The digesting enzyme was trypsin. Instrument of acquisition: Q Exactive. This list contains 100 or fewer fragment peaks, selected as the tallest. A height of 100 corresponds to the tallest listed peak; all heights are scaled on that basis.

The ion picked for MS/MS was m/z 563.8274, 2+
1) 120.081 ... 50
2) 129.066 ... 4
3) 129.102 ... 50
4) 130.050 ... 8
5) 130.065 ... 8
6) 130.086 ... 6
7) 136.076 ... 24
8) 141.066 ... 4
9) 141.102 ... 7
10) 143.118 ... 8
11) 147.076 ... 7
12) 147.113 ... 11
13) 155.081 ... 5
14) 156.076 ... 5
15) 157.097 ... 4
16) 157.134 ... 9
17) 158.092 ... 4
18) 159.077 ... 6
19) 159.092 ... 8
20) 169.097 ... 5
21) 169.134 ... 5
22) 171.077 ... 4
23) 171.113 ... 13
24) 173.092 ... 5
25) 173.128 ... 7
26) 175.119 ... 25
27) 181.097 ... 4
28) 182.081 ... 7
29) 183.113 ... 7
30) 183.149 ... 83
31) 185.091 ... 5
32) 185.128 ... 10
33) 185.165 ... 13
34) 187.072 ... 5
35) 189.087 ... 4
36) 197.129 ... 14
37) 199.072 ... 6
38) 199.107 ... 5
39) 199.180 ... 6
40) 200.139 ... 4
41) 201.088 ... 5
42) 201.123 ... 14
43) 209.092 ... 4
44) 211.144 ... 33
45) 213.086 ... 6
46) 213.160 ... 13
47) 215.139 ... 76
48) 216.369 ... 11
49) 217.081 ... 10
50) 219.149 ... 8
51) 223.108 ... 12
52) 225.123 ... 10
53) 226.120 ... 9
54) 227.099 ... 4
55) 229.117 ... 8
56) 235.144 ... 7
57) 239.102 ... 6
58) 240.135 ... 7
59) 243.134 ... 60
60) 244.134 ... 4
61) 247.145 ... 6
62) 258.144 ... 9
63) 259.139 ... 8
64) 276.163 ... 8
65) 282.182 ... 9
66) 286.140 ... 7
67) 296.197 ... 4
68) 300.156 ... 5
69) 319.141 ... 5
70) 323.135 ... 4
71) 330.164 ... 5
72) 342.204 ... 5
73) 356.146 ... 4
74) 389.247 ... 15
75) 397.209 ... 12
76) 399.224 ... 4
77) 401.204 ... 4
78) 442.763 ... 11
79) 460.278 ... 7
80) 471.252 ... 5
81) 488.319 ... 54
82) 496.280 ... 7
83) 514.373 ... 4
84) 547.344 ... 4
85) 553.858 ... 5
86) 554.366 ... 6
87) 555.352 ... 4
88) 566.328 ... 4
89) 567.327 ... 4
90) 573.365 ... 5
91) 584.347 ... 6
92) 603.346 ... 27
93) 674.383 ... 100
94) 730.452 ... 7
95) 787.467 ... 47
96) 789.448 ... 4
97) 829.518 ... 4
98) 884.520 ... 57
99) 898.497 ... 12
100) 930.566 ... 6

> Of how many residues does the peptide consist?
It has 10 residues.

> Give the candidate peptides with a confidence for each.
LEPLADVITR
Confidence: secure

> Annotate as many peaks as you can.
y1 175.119; y2 276.163; y3 389.247; y4 488.319; y5 603.346; y6 674.383; y7 787.467; y8 884.520; y8(2+) 442.763; b2 243.134; y1-NH3 158.092; y2-NH3 259.139; b2-H2O 225.123; a2 215.139; internal-PLA 282.182; internal-ADV 286.140; internal-LAD 300.156; internal-PLAD 397.209; internal-LADV 399.224; internal-PLADV 496.280

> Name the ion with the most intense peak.
The peak at m/z 674.383 belongs to y6, i.e. the last 6 residues (ADVITR), charge 1+.

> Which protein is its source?
Uncharacterized protein (CC77DRAFT_360136, A0A177DB50, Alternaria alternata), residues 909 to 918 (shared; other genes: 1).